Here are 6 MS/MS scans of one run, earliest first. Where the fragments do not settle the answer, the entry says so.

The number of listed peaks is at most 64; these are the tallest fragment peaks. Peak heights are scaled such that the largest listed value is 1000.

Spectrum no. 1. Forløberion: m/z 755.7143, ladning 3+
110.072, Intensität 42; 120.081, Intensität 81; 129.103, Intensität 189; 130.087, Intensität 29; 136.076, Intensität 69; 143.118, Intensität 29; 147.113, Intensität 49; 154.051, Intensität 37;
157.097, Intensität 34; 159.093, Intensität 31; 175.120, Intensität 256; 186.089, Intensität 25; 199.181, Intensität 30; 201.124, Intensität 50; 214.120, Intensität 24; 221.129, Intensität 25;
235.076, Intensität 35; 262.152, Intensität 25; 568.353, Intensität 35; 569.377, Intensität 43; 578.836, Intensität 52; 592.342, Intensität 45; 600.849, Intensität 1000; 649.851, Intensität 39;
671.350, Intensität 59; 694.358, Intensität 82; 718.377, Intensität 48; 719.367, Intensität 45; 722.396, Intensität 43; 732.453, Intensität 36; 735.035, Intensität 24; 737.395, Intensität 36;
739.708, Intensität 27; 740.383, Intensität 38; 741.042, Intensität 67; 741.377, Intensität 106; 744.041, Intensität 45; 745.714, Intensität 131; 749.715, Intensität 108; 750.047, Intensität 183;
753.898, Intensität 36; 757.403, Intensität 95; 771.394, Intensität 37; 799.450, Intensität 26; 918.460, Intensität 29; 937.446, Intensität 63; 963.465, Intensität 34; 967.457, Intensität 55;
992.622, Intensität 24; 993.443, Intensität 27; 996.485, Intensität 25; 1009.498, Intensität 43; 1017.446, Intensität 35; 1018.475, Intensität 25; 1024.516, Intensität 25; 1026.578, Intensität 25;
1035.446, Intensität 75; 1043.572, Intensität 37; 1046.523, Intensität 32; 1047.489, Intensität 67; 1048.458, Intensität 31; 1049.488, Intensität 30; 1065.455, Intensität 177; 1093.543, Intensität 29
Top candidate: GVGSVVAVDQDPNTRYPVVVR with a calcium ion in place of two protons (+37.947 Da); the site is not settled
Confidence in the match: low, 40%
Alternatives: none in contention
Observed mass: 2264.121 Da
Peaks accounted for:
y1	175.120
y5	569.377
y6	732.453
y10^2	600.849
y12^2	722.396
b2	157.097
b3	214.120
b11	1065.455
b19^2	996.485
y10-NH3^2	592.342
y11-NH3^2	649.851
y19-NH3^2	1046.523
a2	129.103
precursor-H2O^3	749.715
precursor-NH3^3	750.047
immonium Y	136.076

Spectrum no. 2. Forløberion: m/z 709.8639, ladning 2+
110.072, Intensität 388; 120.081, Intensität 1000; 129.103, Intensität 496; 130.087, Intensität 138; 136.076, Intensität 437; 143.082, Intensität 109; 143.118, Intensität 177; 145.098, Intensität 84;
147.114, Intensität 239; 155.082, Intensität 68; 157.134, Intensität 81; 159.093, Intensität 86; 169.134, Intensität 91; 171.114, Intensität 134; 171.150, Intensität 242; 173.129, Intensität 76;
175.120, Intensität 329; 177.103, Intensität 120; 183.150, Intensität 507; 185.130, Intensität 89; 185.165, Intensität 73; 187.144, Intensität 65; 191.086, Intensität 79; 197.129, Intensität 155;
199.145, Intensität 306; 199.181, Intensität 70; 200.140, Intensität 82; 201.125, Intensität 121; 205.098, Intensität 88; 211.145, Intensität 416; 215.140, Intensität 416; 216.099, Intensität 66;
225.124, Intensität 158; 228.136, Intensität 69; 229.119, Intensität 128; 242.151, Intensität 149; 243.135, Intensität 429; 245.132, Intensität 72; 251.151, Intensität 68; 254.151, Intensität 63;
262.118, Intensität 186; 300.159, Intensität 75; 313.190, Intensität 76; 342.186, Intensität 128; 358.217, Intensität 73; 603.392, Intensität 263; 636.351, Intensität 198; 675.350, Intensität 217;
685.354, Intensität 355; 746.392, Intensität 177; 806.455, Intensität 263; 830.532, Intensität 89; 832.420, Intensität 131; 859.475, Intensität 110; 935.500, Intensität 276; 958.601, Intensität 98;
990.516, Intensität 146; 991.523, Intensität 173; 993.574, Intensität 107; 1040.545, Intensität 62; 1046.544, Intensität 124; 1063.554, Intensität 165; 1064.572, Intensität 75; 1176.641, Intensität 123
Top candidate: SMPIMIAPTAMQK
Confidence in the match: high, 90%
Alternatives: none in contention
Monoisotopic mass: 1417.7132 Da; Precursor mass error: +0.1 ppm; Observed mass: 1417.713 Da; Specificity: one end was not made by the enzyme
Peaks accounted for:
y1	147.114
y6	675.350
y7	746.392
y8	859.475
y9	990.516
y1-H2O	129.103
y1-NH3	130.087
a2	191.086
y9 13C	991.523

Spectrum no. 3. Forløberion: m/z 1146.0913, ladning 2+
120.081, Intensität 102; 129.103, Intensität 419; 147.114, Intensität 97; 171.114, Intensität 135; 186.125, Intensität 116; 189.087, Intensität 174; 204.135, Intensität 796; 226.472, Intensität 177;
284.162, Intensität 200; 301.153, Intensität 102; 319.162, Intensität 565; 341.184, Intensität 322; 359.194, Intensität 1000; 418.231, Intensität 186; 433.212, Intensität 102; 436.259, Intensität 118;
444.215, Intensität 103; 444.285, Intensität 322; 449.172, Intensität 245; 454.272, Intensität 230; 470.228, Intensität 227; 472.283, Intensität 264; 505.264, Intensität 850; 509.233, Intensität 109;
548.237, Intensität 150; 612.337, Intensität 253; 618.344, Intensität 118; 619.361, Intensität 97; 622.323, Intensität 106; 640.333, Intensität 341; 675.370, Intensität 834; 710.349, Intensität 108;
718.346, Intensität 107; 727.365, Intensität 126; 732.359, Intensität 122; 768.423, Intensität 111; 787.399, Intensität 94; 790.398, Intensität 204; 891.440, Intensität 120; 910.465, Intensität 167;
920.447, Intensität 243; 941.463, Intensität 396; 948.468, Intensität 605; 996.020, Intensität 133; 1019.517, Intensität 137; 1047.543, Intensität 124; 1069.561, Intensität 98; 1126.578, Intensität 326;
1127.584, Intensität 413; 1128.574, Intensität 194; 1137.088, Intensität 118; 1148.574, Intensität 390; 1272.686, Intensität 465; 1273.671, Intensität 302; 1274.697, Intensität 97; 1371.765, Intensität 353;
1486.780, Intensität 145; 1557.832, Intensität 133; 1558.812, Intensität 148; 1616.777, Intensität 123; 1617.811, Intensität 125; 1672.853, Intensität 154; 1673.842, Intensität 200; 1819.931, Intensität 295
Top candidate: STLGIFDADVKPVGTDGISVDGK
Confidence in the match: very high, 99%
Alternatives: none in contention
Monoisotopic mass: 2290.1693 Da; Precursor mass error: -0.5 ppm; Observed mass: 2290.168 Da; Specificity: one end was not made by the enzyme
Peaks accounted for:
y1	147.114
y2	204.135
y3	319.162
y4	418.231
y5	505.264
y6	618.344
y7	675.370
y8	790.398
y9	891.440
y10	948.468
y11	1047.543
y13	1272.686
y14	1371.765
y15	1486.780
y16	1557.832
y17	1672.853
y18	1819.931
y18^2	910.465
b2	189.087
b4	359.194
b5	472.283
b9	920.447
b10	1019.517
b17	1673.842
y1-H2O	129.103
y2-H2O	186.125
y3-H2O	301.153
y12-H2O	1126.578
b3-H2O	284.162
b4-H2O	341.184
b5-H2O	454.272
b8-H2O	787.399
a5	444.285
precursor-H2O^2	1137.088
LG internal	171.114
GIFD internal	433.212
FDAD internal	449.172
PVGTD internal	470.228
immonium F	120.081
y12-H2O 13C	1127.584

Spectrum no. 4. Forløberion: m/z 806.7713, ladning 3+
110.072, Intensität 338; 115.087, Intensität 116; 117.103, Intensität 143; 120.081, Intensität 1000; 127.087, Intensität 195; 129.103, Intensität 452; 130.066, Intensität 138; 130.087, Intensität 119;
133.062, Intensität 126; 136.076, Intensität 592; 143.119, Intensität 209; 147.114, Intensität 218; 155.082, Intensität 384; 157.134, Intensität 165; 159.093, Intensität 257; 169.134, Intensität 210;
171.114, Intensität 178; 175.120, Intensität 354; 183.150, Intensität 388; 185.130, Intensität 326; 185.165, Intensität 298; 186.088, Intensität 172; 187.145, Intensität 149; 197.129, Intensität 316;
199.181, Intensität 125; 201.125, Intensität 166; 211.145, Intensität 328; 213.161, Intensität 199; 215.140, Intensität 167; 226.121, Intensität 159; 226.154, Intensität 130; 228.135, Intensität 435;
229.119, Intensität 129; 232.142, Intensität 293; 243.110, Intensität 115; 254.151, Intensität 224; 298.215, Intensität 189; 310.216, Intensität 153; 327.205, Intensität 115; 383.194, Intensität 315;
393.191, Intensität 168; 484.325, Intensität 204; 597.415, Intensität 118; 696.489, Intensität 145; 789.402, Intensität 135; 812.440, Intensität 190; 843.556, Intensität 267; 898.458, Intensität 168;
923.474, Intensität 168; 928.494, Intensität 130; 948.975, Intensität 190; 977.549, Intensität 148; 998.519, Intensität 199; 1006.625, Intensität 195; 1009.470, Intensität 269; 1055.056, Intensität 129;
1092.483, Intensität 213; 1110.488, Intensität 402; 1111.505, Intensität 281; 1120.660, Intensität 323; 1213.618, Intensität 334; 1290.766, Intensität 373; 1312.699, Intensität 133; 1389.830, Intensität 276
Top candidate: VPIIVTGN[Deamidated]DFSTLYAPLIRDGR
Confidence in the match: high, 85%
Alternatives: none in contention
Monoisotopic mass: 2417.2955 Da; Precursor mass error: -1.4 ppm; Observed mass: 2417.292 Da
Peaks accounted for:
y1	175.120
y2	232.142
y14^2	812.440
y16^2	898.458
y17^2	948.975
y18^2	998.519
y19^2	1055.056
b2	197.129
b3	310.216
a2	169.134
immonium F	120.081
immonium Y	136.076

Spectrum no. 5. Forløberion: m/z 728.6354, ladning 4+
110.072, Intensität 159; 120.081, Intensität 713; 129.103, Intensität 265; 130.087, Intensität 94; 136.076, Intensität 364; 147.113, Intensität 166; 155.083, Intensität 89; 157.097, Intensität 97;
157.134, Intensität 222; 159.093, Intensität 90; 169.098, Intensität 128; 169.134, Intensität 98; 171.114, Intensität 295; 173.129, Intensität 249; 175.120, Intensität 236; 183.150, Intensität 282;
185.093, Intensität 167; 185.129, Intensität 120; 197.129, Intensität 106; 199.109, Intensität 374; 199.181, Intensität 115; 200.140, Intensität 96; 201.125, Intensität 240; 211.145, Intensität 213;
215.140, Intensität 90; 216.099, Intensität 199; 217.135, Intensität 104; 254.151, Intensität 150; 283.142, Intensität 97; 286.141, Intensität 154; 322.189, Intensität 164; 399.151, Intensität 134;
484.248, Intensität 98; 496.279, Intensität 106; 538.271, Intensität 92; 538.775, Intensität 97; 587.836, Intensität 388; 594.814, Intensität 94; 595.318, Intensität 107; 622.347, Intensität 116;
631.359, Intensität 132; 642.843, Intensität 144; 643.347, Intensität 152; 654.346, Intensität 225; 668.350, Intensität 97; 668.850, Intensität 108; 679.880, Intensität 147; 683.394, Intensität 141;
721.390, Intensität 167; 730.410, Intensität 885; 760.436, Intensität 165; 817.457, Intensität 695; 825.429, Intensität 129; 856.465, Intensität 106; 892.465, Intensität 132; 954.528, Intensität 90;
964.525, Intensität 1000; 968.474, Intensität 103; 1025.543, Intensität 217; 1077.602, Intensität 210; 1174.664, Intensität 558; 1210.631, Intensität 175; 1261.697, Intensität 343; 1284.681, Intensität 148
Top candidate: SQLTELITGLGSQDLAPMSLGLSHSLSR
Confidence in the match: low, 45%
Alternatives: none in contention
Observed mass: 2910.512 Da
Peaks accounted for:
y1	175.120
y8	856.465
y12	1284.681
y12^2	642.843
b2	216.099
y6-H2O	668.350
b6-H2O	654.346
immonium H	110.072
y12^2 13C	643.347

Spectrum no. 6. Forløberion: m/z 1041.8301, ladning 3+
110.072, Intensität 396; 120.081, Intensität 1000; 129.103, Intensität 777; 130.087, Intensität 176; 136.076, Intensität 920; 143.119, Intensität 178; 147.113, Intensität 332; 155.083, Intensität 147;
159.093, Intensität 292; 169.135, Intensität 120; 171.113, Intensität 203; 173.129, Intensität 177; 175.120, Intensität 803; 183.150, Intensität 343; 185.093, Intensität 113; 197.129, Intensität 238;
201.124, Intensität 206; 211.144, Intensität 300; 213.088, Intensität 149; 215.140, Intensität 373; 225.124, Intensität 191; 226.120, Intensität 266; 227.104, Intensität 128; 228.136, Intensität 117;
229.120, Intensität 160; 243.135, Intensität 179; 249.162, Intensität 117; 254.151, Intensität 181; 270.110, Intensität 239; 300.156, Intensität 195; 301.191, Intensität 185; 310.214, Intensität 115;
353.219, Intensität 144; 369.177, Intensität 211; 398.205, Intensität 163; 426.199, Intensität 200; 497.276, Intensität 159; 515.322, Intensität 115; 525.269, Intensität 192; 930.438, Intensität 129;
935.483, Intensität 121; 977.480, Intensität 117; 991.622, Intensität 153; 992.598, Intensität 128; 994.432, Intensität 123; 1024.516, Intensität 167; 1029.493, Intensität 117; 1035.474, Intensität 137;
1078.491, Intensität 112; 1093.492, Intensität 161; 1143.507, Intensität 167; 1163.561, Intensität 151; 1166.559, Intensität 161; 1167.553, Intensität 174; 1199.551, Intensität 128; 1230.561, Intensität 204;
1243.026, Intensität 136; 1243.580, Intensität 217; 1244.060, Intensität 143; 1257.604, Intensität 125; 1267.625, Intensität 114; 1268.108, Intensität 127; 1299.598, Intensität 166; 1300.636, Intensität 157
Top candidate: VGPDGVLSIESSSSFETTVHVEEGM[Oxidation]EIDR via the M+1 peak
Confidence in the match: high, 85%
Alternatives: none in contention
Monoisotopic mass: 3121.4398 Da; Observed mass: 3122.468 Da (M+1 peak)
Peaks accounted for:
y1	175.120
y8	994.432
y9	1093.492
y10	1230.561
y19^2	1078.491
y21^2	1199.551
y23^2	1299.598
b3	254.151
b4	369.177
b5	426.199
b6	525.269
y9-CH4SO	1029.493
y21-CH4SO^2	1167.553
a2	129.103
a5	398.205
a6	497.276
precursor-H2O^3	1035.474
GPD internal	270.110
immonium H	110.072
immonium F	120.081

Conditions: Enzymatic digestion was performed using trypsin. Fragmentation was carried out by HCD.